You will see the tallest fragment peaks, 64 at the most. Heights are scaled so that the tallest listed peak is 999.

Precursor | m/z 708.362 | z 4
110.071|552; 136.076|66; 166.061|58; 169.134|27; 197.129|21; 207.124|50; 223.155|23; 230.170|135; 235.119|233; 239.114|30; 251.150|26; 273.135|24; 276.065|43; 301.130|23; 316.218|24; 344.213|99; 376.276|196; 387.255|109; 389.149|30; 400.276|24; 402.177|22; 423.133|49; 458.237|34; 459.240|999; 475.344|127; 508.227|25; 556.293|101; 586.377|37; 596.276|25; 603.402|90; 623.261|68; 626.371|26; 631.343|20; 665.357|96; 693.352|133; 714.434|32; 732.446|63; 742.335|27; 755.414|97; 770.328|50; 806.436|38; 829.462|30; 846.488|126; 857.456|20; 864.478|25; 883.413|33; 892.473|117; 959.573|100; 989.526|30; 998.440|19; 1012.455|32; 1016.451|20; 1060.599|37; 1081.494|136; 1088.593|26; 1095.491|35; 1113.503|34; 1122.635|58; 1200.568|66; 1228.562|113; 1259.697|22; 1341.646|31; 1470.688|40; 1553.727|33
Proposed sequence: [+229.1629]-NDPHLC[+57.0215]DFIETHYLNEQVK[+229.1629]
P(correct): 99%
Runners-up: none in contention
Modified residues: a TMT 6/10/11-plex tag on the N-terminus, carbamidomethylation on C6 and a TMT 6/10/11-plex tag on K19
Molecular formula: C120[13C]8H194N30[15N]2O38S
Theoretical neutral mass: 2829.4162 Da
Matched intensity: 82%
From protein: Ferritin heavy chain (FTH1, P02794)
Location: 126-144
Protein's organism: Homo sapiens
Order taken from the database: C6-D7
Peaks accounted for: y1 376.276, y2 475.344, y3 603.402, y4 732.446, y5 846.488, y6 959.573, y7 1122.635, y8 1259.697, b1 344.213, b2 459.240, b3 556.293, b4 693.352, b5 806.436, b7 1081.494, b8 1228.562, b9 1341.646, b10 1470.688, y3-NH3 586.377, y4-H2O 714.434, y5-NH3 829.462, b11-H2O 1553.727, a1 316.218, a4 665.357, a8 1200.568, int PH-CO 207.124, int HL-CO 223.155, int PH 235.119, int TH 239.114, int HL 251.150, int HY-CO 273.135, int C[+57.0215]D 276.065, int HY 301.130, int LC[+57.0215]D 389.149, int THY 402.177, int C[+57.0215]DF 423.133, int PHLC[+57.0215]D 623.261, int PHLC[+57.0215]DF 770.328, imm H 110.071, imm Y 136.076, whole tag 230.170

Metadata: The sample was prepared from Homo sapiens. Experimental condition: material: secretome (cell culture supernatant). Protein cleavage by trypsin. The spectra were recorded on Q Exactive.